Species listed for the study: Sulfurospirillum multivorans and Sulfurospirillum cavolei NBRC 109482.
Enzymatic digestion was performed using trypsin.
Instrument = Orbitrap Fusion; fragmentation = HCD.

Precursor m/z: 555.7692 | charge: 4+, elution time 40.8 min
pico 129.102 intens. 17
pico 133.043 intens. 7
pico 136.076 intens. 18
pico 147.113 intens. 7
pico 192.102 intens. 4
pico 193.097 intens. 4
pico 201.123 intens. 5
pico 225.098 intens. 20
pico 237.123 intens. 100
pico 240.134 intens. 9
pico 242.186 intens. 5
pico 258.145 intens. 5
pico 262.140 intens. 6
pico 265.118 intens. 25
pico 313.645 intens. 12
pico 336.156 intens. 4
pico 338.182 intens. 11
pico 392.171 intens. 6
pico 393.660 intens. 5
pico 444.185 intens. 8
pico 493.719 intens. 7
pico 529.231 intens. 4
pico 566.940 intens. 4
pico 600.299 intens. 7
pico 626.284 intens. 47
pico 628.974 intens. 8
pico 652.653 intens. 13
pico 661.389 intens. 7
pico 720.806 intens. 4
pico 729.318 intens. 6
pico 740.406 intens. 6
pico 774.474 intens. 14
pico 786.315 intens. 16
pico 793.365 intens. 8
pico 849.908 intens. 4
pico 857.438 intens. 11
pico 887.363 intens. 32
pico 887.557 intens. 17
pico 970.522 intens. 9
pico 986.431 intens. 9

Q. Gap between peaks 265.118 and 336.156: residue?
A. A residue mass of 71.037, that of alanine (A), matches the observed gap of 71.038.

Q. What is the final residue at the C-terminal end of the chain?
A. R (arginine).

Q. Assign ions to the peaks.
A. y3 +C(+57.02)GR (392.171); y4 +H (529.231); y5 +P (626.284); y5++ (313.645); y6 +C(+57.02) (786.315); y6++ (393.660); y7 +T (887.363); y7++ (444.185); y8 +V (986.431); y8++ (493.719); y12++ (729.318); y13++ +K (793.365); y14++ +L (849.908); y14+++ (566.940); y16+++ +SV (628.974); y17+++ +A (652.653); b2 +TY (265.118); b3 +A (336.156); y12-NH3++ (720.806); a2 (237.123); internal VT (201.123); internal ASV-H2O (240.134); internal LK (242.186); internal ASV (258.145); immonium C(cam) (133.043); immonium Y (136.076)

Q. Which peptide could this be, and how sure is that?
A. TYASVLKQDDIVTC(+57.02)PHC(+57.02)GR, probability 99%
Probably mixed in: SHLLSGSGLLK (2+, m/z 556.33): y1 (147.113); b2 (225.098); b3 (338.182); y7 (661.389); y8 (774.474); y9 (887.557)